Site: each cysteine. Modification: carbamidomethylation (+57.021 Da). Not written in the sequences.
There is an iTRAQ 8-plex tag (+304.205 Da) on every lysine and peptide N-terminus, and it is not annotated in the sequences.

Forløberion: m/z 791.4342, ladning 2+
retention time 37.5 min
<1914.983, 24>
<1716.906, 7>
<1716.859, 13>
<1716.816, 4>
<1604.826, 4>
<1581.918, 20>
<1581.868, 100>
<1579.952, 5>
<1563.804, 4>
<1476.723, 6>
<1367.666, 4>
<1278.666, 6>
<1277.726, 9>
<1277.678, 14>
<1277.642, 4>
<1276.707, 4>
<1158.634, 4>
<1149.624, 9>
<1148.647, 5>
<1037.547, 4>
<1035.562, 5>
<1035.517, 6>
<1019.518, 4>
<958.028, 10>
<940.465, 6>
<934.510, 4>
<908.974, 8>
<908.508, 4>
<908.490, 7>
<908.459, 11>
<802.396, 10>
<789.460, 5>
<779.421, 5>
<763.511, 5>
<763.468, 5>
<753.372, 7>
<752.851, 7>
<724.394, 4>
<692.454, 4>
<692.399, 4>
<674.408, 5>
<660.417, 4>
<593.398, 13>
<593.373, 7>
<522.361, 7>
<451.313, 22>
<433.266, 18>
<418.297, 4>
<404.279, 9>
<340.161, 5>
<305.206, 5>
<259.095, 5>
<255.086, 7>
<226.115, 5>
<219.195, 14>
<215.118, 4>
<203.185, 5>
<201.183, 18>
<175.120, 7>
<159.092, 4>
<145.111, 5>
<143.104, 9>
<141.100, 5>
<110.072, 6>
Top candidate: QIQQ[Deamidated]MVNFIR
Certainty: 0.60
Next best: something else [0.40]
Identified fragments:
* 175.120 = y1
* 433.266 = b1
* 674.408 = b3
* 779.421 = y6
* 908.459 = y7
* 934.510 = b5
* 1149.624 = y9
* 1277.642 = b8-NH3
* 1581.868 = precursor

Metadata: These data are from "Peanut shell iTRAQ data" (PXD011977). This one is from Arachis hypogaea. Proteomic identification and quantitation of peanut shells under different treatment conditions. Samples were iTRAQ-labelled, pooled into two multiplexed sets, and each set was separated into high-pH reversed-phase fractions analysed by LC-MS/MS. Sample details: run type: fraction series; material: shell; extract: high-pH reversed-phase peptide fraction; itraq channels: mixed treatment conditions. Protein digestion was performed with trypsin. The peptides were measured on TripleTOF 5600.